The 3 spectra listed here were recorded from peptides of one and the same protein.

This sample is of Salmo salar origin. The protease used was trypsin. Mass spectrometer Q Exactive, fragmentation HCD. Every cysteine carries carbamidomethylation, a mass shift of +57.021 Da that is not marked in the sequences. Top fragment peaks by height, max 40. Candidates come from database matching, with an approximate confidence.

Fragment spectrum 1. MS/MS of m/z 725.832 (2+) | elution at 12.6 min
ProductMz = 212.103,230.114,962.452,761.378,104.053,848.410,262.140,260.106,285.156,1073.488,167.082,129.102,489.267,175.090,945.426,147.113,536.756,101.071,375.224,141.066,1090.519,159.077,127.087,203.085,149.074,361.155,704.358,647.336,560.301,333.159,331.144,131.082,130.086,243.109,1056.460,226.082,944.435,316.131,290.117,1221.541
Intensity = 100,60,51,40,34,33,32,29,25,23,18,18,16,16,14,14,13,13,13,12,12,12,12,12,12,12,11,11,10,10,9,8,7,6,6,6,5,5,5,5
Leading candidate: ASAMQNSGGSANLDK - almost certain
Peak labels: immonium Q 101.071, immonium M 104.053, y1-H2O 129.102, y1-NH3 130.086, a2 131.082, b2-H2O 141.066, y1 147.113, b2 159.077, internal AM-CO 175.090, internal AM 203.085, b3-H2O 212.103, b3 230.114, internal QN 243.109, internal MQ 260.106, y2 262.140, internal SAM 290.117, internal AMQ 331.144, a4 333.159, b4 361.155, y3 375.224, y4 489.267, y11-H2O++ 536.756, y5 560.301, y6 647.336, y7 704.358, y8 761.378, y9 848.410, y10-H2O 944.435, y10-NH3 945.426, y10 962.452, y11-NH3 1073.488, y11 1090.519

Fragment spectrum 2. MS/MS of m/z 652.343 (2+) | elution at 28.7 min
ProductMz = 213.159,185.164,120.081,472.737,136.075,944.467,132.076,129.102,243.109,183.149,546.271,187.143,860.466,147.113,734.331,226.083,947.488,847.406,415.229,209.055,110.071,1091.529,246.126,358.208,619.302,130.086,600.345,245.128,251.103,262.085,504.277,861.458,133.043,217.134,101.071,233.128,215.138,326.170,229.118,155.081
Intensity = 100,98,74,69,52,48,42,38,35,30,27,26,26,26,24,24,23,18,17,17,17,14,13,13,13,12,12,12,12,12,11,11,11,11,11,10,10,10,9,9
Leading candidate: VLFPIDDKNDK - highly likely
Peak labels: immonium F 120.081, y1-H2O 129.102, y1-NH3 130.086, y1 147.113, a2 185.164, b2 213.159, internal FP-CO 217.134, internal ID 229.118, internal FP 245.128, internal PID 326.170, y8++ 472.737, y4 504.277, y9++ 546.271, y5 619.302, y6 734.331, y7 847.406, y8 944.467, y9 1091.529

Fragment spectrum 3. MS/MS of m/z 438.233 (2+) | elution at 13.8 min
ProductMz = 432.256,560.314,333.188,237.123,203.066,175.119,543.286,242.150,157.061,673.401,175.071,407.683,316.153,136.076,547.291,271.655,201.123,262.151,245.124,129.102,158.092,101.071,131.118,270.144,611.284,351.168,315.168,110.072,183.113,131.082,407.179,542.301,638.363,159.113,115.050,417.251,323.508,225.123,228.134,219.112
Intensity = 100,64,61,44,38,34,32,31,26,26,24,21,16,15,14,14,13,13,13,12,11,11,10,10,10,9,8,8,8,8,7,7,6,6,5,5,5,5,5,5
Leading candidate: SDLQVASR - almost certain
Peak labels: immonium Q 101.071, y1-NH3 158.092, a2 175.071, y1 175.119, b2 203.066, internal QV 228.134, internal LQ 242.150, y2-NH3 245.124, y2 262.151, y5-H2O++ 271.655, b3 316.153, y3 333.188, y4 432.256, y5-H2O 542.301, y5 560.314, y6 673.401

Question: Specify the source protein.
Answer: Alpha-2-antiplasmin isoform X1 (LOC106581172, A0ABM3DLQ9).

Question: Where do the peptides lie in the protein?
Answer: SDLQVASR (185-192), ASAMQNSGGSANLDK (461-475), VLFPIDDKNDK (476-486).

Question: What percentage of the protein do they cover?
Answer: covered=34; length=497 residues; coverage=7%